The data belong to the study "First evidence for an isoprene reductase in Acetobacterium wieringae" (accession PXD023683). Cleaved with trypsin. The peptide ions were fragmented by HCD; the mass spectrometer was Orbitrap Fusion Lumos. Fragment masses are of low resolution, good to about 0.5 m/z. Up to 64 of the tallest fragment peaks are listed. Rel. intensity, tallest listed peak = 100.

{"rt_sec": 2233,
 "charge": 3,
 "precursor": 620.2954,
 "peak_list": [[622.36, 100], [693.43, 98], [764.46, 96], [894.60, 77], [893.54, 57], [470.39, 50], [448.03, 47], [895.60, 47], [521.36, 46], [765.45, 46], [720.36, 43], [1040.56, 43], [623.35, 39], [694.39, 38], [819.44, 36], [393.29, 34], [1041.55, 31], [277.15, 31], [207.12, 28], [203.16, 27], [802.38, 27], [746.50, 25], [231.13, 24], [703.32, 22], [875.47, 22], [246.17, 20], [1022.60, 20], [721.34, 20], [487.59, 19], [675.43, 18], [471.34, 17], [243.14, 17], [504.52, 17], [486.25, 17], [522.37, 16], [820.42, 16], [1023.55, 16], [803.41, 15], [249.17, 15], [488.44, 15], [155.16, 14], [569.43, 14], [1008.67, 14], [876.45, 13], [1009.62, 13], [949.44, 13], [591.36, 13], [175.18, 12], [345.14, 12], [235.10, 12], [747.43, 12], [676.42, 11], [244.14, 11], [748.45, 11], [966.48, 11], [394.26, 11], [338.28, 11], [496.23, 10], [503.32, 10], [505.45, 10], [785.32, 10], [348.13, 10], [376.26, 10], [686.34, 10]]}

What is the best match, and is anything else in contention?
AYNQNEVFEAATQFAR 0.99

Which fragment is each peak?
y1 at 175.18 | a2 at 207.12 | b2 at 235.10 | y2 at 246.17 | y3-NH3 at 376.26 | y3 at 393.29 | y3 iso1 at 394.26 | y4-H2O at 503.32 | y4 at 521.36 | y4 iso1 at 522.37 | b5 at 591.36 | y5 at 622.36 | y5 iso1 at 623.35 | y6-H2O at 675.43 | y6 at 693.43 | y6 iso1 at 694.39 | b6-NH3 at 703.32 | b6 at 720.36 | b6 iso1 at 721.34 | y7-H2O at 746.50 | y7 at 764.46 | y7 iso1 at 765.45 | b7-NH3 at 802.38 | b7-NH3 iso1 at 803.41 | b7 at 819.44 | b7 iso1 at 820.42 | y8-H2O at 875.47 | y8-H2O iso1 at 876.45 | y8 at 893.54 | y15++ at 894.60 | b8 at 966.48 | y9-H2O at 1022.60 | y9-H2O iso1 at 1023.55 | y9 at 1040.56 | y9 iso1 at 1041.55

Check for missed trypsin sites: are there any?
It has none.

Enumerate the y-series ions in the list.
y1, y2, y3, y4, y5, y6, y7, y8, y9 and y15.